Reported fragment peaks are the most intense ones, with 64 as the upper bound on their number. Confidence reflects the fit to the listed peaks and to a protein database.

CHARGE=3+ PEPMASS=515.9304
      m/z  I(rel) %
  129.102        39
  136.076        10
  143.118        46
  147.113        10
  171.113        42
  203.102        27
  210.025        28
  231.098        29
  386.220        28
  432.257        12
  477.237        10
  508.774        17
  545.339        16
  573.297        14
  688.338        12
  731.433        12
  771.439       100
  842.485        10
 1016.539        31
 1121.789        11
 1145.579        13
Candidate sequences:
1) VATEESSAPEIKER (confidence 99%)
Mods: none; Chemical formula: C64H108N18O26; Precursor error: +0.7 ppm; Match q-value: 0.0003; Measured neutral mass: 1544.769 Da; Order taken from the database: V1-A2, T3-E4, P9-E10, K12-R14
Explained peaks: a2+ = 143.118; b2+ = 171.113; int(TE-CO) = 203.102; int(TE) = 231.098; y6++ = 386.220; y3+ = 432.257; y9++ = 508.774; y4+ = 545.339; y10++ = 573.297; y12++ = 688.338; y6+ = 771.439; y7+ = 842.485; y9+ = 1016.539; y10+ = 1145.579

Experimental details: organism=Arabidopsis thaliana. Digestion protease: trypsin. Spectrometer: Q Exactive.